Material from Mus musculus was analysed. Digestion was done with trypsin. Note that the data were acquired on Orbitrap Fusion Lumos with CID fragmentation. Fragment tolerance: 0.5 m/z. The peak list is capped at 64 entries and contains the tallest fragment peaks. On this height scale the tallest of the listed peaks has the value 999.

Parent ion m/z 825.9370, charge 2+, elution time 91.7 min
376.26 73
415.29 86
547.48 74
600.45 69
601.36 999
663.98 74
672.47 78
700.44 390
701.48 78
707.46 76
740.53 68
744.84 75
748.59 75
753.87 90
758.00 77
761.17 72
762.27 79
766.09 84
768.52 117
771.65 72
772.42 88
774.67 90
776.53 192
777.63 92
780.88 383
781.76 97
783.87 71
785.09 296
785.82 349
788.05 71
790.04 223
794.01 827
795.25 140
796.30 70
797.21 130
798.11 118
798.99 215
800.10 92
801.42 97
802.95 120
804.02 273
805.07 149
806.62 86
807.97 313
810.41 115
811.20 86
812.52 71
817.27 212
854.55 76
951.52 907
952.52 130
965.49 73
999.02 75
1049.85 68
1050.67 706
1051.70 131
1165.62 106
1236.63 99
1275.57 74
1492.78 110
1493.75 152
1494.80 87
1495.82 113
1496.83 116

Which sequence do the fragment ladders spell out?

The neutral mass of the precursor (m/z 825.9370, 2+) is 1649.859 Da.

We read the y series from the C-terminus, starting from water plus a proton (19.018):
y1 376.26: +357.24 = K(+229.16)
y3 547.48: +171.22 = a mass that would fit G + N
y4 707.46: +159.98 = C(+57.02)
y5 854.55: +147.09 = F
y6 951.52: +96.97 = P
y7 1050.67: +99.15 = V
y8 1165.62: +114.95 = D
y9 1236.63: +71.01 = A
End of the y ladder to MH+: 414.24 = a mass that would fit A + N, or G + Q, after taking off the terminal +229.16

We read the b series from the N-terminus, starting from a proton (1.007):
b2 415.29: +414.28 = a mass that would fit A + N, or G + Q, after taking off the terminal +229.16
b? 601.36: +186.07 = a mass that would fit W, or A + D, or E + G, or S + V
b? 700.44: +99.08 = V
b? 1275.57: +575.13 = a gap, left open
Last b ion to MH+ minus water: 357.29 = K(+229.16)

Reading, N- to C-terminus: <414.28>ADVPFC[Carbamidomethyl]<171.22>K[TMT6plex] (unresolved stretches are given as masses).

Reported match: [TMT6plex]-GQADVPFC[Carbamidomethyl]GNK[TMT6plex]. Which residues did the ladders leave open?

- [TMT6plex]-GQ: calculated 414.243, observed 414.28
- GN: calculated 171.064, observed 171.22
Calculated mass 1649.860 Da; observed 1649.859 Da.

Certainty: very high, 99%
Matched peaks:
y1	376.26
y3	547.48
y4	707.46
y5	854.55
y6	951.52
y7	1050.67
y8	1165.62
y9	1236.63
b2	415.29
b4	601.36
b5	700.44
b10	1275.57
a5	672.47
parent-H2O++	817.27
b5 iso1	701.48
y6 iso1	952.52
y7 iso1	1051.70